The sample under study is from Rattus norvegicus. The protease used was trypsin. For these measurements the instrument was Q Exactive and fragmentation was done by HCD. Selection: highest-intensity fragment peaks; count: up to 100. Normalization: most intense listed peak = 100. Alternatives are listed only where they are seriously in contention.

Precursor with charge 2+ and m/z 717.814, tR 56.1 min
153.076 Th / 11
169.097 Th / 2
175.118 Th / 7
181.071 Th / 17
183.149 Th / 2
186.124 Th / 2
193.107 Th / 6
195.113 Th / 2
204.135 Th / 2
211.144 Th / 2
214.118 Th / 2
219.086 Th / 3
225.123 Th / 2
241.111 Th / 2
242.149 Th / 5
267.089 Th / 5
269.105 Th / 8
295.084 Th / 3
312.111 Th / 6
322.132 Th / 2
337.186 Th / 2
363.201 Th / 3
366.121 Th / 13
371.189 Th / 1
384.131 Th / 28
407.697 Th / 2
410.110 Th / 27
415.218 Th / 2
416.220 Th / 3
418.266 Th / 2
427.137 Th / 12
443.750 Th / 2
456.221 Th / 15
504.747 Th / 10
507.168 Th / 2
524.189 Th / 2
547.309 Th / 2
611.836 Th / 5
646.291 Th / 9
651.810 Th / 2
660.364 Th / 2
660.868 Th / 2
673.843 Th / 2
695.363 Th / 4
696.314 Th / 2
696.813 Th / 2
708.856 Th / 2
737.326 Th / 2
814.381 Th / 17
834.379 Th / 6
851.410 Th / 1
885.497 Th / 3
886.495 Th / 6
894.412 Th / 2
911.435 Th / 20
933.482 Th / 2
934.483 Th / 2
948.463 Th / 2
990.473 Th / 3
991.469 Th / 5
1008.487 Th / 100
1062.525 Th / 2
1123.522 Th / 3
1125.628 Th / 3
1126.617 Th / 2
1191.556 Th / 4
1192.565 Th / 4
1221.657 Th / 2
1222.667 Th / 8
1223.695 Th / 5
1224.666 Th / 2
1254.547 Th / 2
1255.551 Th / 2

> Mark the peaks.
153.08 -> a1 | 169.10 -> int(PA) | 175.12 -> y1 | 181.07 -> b1 | 195.11 -> int(PP) | 312.11 -> b2 | 363.20 -> int(PPPA) | 407.70 -> y7^2+ | 427.14 -> b3 | 456.22 -> y8^2+ | 504.75 -> y9^2+ | 524.19 -> b4 | 646.29 -> y5 | 814.38 -> y7 | 894.41 -> y8-NH3 | 911.44 -> y8 | 990.47 -> y9-H2O | 991.47 -> y9-NH3 | 1008.49 -> y9 | 1123.52 -> y10 | 1254.55 -> y11 | 1255.55 -> y11 13C

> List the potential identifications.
{"(carb)-HMDPPPAPMQDR": "90%"}

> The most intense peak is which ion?
The ion at m/z 1008.487 is y9, corresponding to the last 9 residues (PPPAPMQDR), charge 1+.

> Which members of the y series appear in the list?
y1, y5, y7, y8, y9, y10 and y11.

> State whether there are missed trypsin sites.
It has none.